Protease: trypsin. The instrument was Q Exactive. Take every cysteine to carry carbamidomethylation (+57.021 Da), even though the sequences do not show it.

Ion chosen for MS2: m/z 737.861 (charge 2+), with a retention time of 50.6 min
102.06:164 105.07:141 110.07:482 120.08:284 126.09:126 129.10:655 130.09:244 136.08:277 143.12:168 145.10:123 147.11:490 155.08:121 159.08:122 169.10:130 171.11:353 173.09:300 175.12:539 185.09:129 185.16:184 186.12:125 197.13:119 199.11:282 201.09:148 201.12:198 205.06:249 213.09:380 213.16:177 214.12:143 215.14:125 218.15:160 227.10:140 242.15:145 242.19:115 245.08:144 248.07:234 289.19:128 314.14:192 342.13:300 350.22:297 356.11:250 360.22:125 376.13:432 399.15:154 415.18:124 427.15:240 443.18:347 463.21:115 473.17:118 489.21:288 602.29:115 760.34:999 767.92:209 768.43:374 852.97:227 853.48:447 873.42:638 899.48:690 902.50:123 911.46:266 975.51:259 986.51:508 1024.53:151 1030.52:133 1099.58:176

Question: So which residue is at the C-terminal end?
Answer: Arginine, R.

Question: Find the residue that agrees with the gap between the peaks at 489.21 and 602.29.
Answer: The gap comes to 113.08. The residue that fits is leucine or isoleucine (L/I), residue mass 113.08.

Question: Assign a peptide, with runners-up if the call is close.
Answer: SCQLILPAEACGR
Chance of being right: 0.99

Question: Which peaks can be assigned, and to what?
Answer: 175.12 [y1] | 463.21 [y4] | 760.34 [y7] | 873.42 [y8] | 986.51 [y9] | 1099.58 [y10] | 248.07 [b2] | 376.13 [b3] | 489.21 [b4] | 602.29 [b5] | 102.06 [imm. E]

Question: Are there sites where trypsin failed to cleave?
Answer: No.